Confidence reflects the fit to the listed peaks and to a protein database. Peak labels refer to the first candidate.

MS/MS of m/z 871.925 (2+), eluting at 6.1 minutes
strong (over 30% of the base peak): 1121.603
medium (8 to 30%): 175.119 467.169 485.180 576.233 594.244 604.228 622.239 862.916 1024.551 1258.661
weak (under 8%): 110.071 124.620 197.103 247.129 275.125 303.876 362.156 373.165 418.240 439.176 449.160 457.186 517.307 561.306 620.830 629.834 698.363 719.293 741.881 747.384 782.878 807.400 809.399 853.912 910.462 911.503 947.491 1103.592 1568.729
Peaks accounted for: 175.119 (y1+), 418.240 (y3+), 517.307 (y4+), 911.503 (y8+), 1024.551 (y9+), 1121.603 (y10+), 561.306 (y10++), 1258.661 (y11+), 629.834 (y11++), 698.363 (y12++), 741.881 (y13++), 807.400 (y14++), 485.180 (b4+), 622.239 (b5+), 719.293 (b6+), 1568.729 (b14+), 1103.592 (y10-H2O+), 620.830 (y11-H2O++), 467.169 (b4-H2O+), 604.228 (b5-H2O+), 457.186 (a4+), 594.244 (a5+), 862.916 (parent-H2O++), 247.129 (internal HH-CO), 275.125 (internal HH), 362.156 (internal SHH), 110.071 (immonium H)
Interpretation: EMSHHPP(ox)GHTVVKDR
Confidence: 90%
PTMs: oxidation on P7
Formula: C73H115N25O23S
Intensity explained: 87%
Backbone bonds with an ion: 10 of 14
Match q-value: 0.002
Order taken from the database: G8-V11, K13-D14

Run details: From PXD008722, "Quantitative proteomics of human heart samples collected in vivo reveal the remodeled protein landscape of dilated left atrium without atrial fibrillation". The sample is from Homo sapiens. Recorded for this sample: material: right atrium biopsy; clinical group: mitral valve regurgitation; fraction: 4. Digestion protease: trypsin. Spectra from Q Exactive, fragmentation method HCD.